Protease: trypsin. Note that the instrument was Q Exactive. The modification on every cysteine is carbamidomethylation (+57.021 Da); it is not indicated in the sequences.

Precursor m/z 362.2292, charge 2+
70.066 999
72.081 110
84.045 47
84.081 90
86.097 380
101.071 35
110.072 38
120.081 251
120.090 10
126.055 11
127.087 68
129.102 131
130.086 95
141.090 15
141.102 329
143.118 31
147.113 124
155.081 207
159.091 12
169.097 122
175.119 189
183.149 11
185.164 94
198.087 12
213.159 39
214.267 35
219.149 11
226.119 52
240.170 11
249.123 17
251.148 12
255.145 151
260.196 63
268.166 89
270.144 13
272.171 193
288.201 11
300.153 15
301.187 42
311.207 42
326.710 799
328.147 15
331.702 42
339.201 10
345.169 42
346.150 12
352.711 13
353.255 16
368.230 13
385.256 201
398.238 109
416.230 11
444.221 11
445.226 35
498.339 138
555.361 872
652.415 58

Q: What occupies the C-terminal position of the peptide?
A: Arginine (R).

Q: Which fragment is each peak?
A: 70.066 -> imm P; 72.081 -> imm V; 86.097 -> imm L/I; 141.102 -> a2; 169.097 -> b2; 175.119 -> y1; 240.170 -> a3; 268.166 -> b3; 288.201 -> y2; 311.207 -> a4; 326.710 -> y6++; 339.201 -> b4; 368.230 -> y3-NH3; 385.256 -> y3; 555.361 -> y5; 652.415 -> y6

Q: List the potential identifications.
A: APVAPIR
Match confidence: very strong, 98%

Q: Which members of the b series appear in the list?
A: b2, b3 and b4.